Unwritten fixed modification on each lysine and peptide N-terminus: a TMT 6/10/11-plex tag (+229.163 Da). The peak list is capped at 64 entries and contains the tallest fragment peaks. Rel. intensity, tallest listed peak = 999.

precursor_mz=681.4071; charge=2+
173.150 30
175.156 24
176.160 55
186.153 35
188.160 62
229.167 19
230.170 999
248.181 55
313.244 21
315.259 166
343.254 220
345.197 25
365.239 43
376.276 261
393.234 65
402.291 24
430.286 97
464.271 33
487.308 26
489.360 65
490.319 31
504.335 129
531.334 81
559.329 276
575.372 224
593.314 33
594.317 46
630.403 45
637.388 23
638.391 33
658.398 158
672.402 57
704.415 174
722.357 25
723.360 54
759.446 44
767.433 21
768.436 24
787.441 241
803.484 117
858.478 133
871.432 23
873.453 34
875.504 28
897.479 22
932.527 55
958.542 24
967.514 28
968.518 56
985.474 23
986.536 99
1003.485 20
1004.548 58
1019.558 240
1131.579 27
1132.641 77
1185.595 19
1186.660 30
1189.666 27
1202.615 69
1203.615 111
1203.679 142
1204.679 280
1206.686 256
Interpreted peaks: 376.276 y1 | 504.335 y2 | 575.372 y3 | 704.415 y4 | 803.484 y5 | 932.527 y6 | 1019.558 y7 | 343.254 b1 | 430.286 b2 | 559.329 b3 | 658.398 b4 | 787.441 b5 | 858.478 b6 | 986.536 b7 | 487.308 y2-17 | 968.518 b7-18 | 315.259 a1 | 402.291 a2 | 531.334 a3 | 630.403 a4 | 759.446 a5 | 958.542 a7 | 672.402 p-18(2+) | 230.170 intact tag
Potential peptides:
1. LSEVEAQK: 0.99
Modified residues: only the fixed ones
Elemental formula: C54[13C]8H106N12[15N]2O19
Calculated mass: 1360.7968 Da
Bonds covered: 7 of 7
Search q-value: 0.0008
Measured neutral mass: 1360.800 Da

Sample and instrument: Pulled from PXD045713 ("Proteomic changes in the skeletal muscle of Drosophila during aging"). Source organism: Drosophila melanogaster. Recorded for this sample: run type: fraction series; strain: w1118; material: thorax (skeletal muscle), male; mixed conditions: age 1 week and 8 weeks; fraction: 12. Digestion enzyme: trypsin. These are HCD spectra acquired on Orbitrap Fusion.